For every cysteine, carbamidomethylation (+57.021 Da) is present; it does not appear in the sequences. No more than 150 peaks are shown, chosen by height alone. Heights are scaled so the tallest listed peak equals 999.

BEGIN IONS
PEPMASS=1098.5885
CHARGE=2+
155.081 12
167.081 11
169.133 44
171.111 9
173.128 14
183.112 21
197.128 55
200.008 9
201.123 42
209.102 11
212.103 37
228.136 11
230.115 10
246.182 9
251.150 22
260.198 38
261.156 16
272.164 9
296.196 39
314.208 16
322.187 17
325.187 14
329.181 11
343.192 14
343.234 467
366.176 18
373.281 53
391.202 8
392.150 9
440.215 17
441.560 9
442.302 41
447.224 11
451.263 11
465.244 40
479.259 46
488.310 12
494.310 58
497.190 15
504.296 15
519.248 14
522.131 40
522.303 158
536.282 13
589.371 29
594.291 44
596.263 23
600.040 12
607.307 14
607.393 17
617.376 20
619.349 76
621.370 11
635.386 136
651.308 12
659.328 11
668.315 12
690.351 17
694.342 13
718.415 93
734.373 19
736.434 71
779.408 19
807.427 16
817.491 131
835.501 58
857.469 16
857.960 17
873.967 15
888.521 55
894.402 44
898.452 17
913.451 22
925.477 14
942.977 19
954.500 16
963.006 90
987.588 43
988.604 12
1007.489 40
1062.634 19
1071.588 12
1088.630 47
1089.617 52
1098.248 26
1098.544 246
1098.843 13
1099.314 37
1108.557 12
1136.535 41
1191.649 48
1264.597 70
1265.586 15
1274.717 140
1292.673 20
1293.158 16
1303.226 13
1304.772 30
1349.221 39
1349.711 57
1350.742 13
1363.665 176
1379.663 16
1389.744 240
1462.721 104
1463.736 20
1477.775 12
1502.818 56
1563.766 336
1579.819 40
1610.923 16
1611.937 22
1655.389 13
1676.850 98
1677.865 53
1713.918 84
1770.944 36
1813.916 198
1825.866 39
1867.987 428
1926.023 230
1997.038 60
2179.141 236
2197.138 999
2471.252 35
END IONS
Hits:
* VTAGPGPNIDWTVAVEFVPVK, probability 99%
Calculated mass: 2195.1627 Da | Intensity explained: 33% | Backbone bonds with an ion: 17 of 20 | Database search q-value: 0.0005 | Precursor neutral mass: 2195.162 Da | Residues the ladder does not order: V1-T2, P7-N8, V20-K21
Annotated peaks: 246.182 = y2 | 343.234 = y3 | 442.302 = y4 | 589.371 = y5 | 718.415 = y6 | 817.491 = y7 | 888.521 = y8 | 987.588 = y9 | 1088.630 = y10 | 1274.717 = y11 | 1389.744 = y12 | 1502.818 = y13 | 1713.918 = y15 | 857.469 = y15^2 | 1770.944 = y16 | 1867.987 = y17 | 963.006 = y18^2 | 201.123 = b2 | 272.164 = b3 | 329.181 = b4 | 694.342 = b8 | 807.427 = b9 | 1108.557 = b11 | 954.500 = y18-NH3^2 | 183.112 = b2-H2O | 465.244 = b6-H2O | 173.128 = a2 | 212.103 = internal GPG | 230.115 = internal TAG | 296.196 = internal VPV | 325.187 = internal PNI | 366.176 = internal PGPN | 440.215 = internal PNID | 447.224 = internal AVEF | 479.259 = internal PGPNI | 594.291 = internal PGPNID

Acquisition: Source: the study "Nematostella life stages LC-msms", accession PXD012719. Sample origin: Nematostella vectensis. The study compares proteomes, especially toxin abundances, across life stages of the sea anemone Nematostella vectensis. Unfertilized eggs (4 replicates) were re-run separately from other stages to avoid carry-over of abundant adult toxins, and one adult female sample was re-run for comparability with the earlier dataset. Digestion was done with trypsin. Mass spectrometer: Q Exactive. Fragment m/z values are singly charged equivalents where a charge could be assigned, and as recorded otherwise.